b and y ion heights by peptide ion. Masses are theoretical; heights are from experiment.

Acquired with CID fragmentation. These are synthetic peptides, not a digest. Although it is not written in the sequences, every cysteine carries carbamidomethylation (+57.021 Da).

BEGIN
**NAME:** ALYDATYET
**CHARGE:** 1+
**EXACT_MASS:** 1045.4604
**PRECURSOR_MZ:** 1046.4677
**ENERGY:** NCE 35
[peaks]
348.192 [1] = b3
412.171 [1] = y3
463.219 [5] = b4
513.219 [3] = y4
534.256 [9] = b5
584.256 [3] = y5
635.304 [29] = b6
699.283 [4] = y6
798.367 [42] = b7
862.346 [9] = y7
927.409 [100] = b8
975.431 [1] = y8
END

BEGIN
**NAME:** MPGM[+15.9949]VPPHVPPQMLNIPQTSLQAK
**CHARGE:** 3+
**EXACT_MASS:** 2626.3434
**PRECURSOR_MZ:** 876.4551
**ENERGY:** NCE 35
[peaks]
286.122 [1] = b3
324.190 [1] = y6(2+)
346.208 [2] = y3
388.219 [1] = y7(2+)
432.199 [3] = b8(2+)
433.157 [1] = b4
436.745 [7] = y8(2+)
459.293 [3] = y4
481.733 [2] = b9(2+)
493.287 [2] = y9(2+)
532.226 [6] = b5
546.325 [4] = y5
550.309 [1] = y10(2+)
629.279 [2] = b6
642.815 [4] = b12(2+)
647.372 [8] = y6
672.371 [1] = y12(2+)
708.335 [12] = b13(2+)
726.331 [8] = b7
736.401 [1] = y13(2+)
764.877 [10] = b14(2+)
775.431 [5] = y7
784.927 [8] = y14(2+)
821.899 [28] = b15(2+)
833.453 [100] = y15(2+)
863.390 [6] = b8
872.484 [1] = y8
882.987 [1] = y16(2+)
926.967 [1] = b17(2+)
951.517 [1] = y17(2+)
962.459 [39] = b9
985.568 [8] = y9
990.996 [5] = b18(2+)
1041.520 [4] = b19(2+)
1048.570 [26] = y19(2+)
1059.511 [1] = b10
1085.036 [2] = b20(2+)
1099.611 [15] = y10
1156.564 [1] = b11
1171.622 [1] = y21(2+)
1200.132 [7] = y22(2+)
1212.695 [6] = y11
1241.126 [3] = b23(2+)
1284.623 [1] = b12
1343.735 [1] = y12
1415.663 [1] = b13
1471.794 [1] = y13
1528.747 [1] = b14
1568.846 [1] = y14
1665.899 [2] = y15
1755.874 [2] = b16
1902.027 [1] = y17
END

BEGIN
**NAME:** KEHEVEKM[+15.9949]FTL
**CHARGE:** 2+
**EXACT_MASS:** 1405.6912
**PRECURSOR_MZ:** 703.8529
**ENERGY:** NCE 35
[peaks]
233.150 [6] = y2
258.145 [9] = b2
312.161 [6] = b5(2+)
328.178 [4] = y5(2+)
380.218 [10] = y3
392.699 [5] = y6(2+)
395.204 [15] = b3
442.233 [14] = y7(2+)
514.247 [11] = b8(2+)
524.246 [22] = b4
527.253 [12] = y4
575.284 [33] = y9(2+)
587.782 [21] = b9(2+)
623.315 [44] = b5
638.306 [100] = b10(2+)
655.348 [38] = y5
752.357 [27] = b6
784.391 [11] = y6
880.452 [20] = b7
883.459 [12] = y7
1012.502 [9] = y8
1027.488 [5] = b8
1149.561 [17] = y9
1174.556 [3] = b9
1275.604 [1] = b10
1278.604 [2] = y10
END

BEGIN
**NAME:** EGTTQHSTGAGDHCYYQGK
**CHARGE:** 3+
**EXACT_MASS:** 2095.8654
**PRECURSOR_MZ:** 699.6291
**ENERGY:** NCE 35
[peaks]
204.134 [2] = y2
288.119 [1] = b3
329.663 [10] = y5(2+)
332.193 [1] = y3
371.162 [3] = b7(2+)
389.167 [3] = b4
421.686 [3] = b8(2+)
478.208 [34] = y7(2+)
495.256 [9] = y4
514.226 [2] = b11(2+)
517.225 [3] = b5
535.722 [13] = y8(2+)
564.232 [20] = y9(2+)
571.739 [4] = b12(2+)
628.262 [8] = y11(2+)
654.284 [21] = b6
658.320 [32] = y5
678.786 [15] = y12(2+)
722.302 [72] = y13(2+)
741.316 [4] = b7
790.831 [100] = y14(2+)
801.815 [2] = b15(2+)
818.350 [33] = y6
842.364 [5] = b8
854.860 [10] = y15(2+)
905.384 [21] = y16(2+)
947.376 [19] = b17(2+)
955.409 [12] = y7
955.908 [12] = y17(2+)
975.887 [18] = b18(2+)
1070.436 [5] = y8
1127.458 [3] = y9
1142.471 [6] = b12
END

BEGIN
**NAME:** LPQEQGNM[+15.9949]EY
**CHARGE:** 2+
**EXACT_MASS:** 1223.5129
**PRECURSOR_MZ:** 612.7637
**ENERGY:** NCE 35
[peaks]
182.081 [25] = y1
311.124 [12] = y2
339.203 [11] = b3
458.159 [52] = y3
468.245 [27] = b4
572.202 [22] = y4
596.304 [75] = b5
629.224 [35] = y5
653.325 [11] = b6
757.282 [25] = y6
767.368 [19] = b7
886.325 [10] = y7
914.404 [37] = b8
1014.383 [1] = y8
1043.446 [100] = b9
1111.436 [1] = y9
END

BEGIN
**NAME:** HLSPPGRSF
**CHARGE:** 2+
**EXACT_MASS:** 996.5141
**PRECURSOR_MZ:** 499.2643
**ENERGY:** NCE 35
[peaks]
166.086 [19] = y1
218.121 [1] = b4(2+)
251.150 [64] = b2
253.118 [14] = y2
266.648 [1] = b5(2+)
282.150 [1] = y5(2+)
295.158 [4] = b6(2+)
330.677 [4] = y6(2+)
338.182 [25] = b3
373.209 [11] = b7(2+)
374.193 [6] = y7(2+)
409.219 [3] = y3
416.725 [66] = b8(2+)
435.235 [17] = b4
466.241 [23] = y4
532.288 [1] = b5
563.294 [6] = y5
589.309 [7] = b6
660.346 [59] = y6
745.410 [17] = b7
747.378 [100] = y7
832.442 [13] = b8
860.462 [9] = y8
END

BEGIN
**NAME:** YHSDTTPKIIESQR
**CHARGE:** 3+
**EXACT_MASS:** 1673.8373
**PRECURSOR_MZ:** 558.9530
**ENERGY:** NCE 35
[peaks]
175.119 [1] = y1
252.098 [1] = b4(2+)
260.130 [1] = y4(2+)
301.130 [26] = b2
303.178 [1] = y2
316.672 [1] = y5(2+)
353.146 [1] = b6(2+)
373.214 [2] = y6(2+)
388.162 [2] = b3
390.210 [6] = y3
437.261 [1] = y7(2+)
465.719 [1] = b8(2+)
485.788 [13] = y8(2+)
503.188 [7] = b4
519.252 [9] = y4
522.261 [4] = b9(2+)
536.311 [1] = y9(2+)
578.803 [2] = b10(2+)
586.835 [22] = y10(2+)
604.236 [1] = b5
632.336 [15] = y5
643.325 [2] = b11(2+)
644.349 [9] = y11(2+)
687.865 [100] = y12(2+)
705.284 [5] = b6
745.420 [11] = y6
750.870 [1] = b13(2+)
756.394 [3] = y13(2+)
802.337 [1] = b7
873.515 [1] = y7
930.432 [3] = b8
970.568 [2] = y8
1043.516 [1] = b9
1156.600 [1] = b10
1172.663 [1] = y10
1287.690 [1] = y11
1374.722 [1] = y12
END

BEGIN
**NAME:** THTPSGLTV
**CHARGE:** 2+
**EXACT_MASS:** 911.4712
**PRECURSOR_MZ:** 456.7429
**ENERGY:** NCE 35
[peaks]
219.111 [60] = b4(2+)
219.134 [60] = y2
239.114 [2] = b2
291.138 [1] = b6(2+)
332.218 [1] = y3
340.162 [7] = b3
347.680 [2] = b7(2+)
389.239 [42] = y4
398.203 [100] = b8(2+)
406.219 [1] = y8(2+)
437.214 [1] = b4
476.271 [1] = y5
524.246 [2] = b5
573.324 [3] = y6
581.268 [2] = b6
674.372 [1] = y7
694.352 [88] = b7
795.400 [34] = b8
END

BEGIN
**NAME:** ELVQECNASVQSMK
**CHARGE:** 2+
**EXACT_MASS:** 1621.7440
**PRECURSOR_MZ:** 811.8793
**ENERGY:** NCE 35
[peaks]
243.134 [5] = b2
278.153 [7] = y2
342.202 [8] = b3
365.185 [40] = y3
470.261 [8] = b4
493.244 [63] = y4
512.731 [2] = y9(2+)
577.252 [1] = y10(2+)
592.312 [31] = y5
599.304 [16] = b5
641.282 [75] = y11(2+)
679.344 [84] = y6
690.816 [83] = y12(2+)
747.358 [18] = y13(2+)
750.381 [36] = y7
759.334 [8] = b6
864.424 [42] = y8
873.377 [6] = b7
944.414 [22] = b8
1024.455 [100] = y9
1031.446 [9] = b9
1130.515 [19] = b10
1153.498 [95] = y10
1258.573 [24] = b11
1281.556 [48] = y11
1345.605 [6] = b12
1380.625 [5] = y12
1476.646 [9] = b13
1493.709 [1] = y13
END

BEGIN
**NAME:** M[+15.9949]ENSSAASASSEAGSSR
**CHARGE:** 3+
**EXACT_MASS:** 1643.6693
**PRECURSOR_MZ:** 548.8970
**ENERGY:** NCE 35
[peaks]
175.095 [18] = y3(2+)
175.119 [18] = y1
239.124 [10] = y5(2+)
262.151 [5] = y2
277.085 [8] = b2
347.162 [10] = y7(2+)
391.128 [12] = b3
406.204 [67] = y4
469.712 [14] = y10(2+)
477.242 [100] = y5
478.160 [13] = b4
505.231 [26] = y11(2+)
565.192 [6] = b5
606.284 [24] = y6
636.229 [24] = b6
693.316 [31] = y7
749.324 [20] = y16(2+)
780.348 [36] = y8
794.299 [15] = b8
865.336 [24] = b9
938.417 [5] = y10
952.368 [11] = b10
END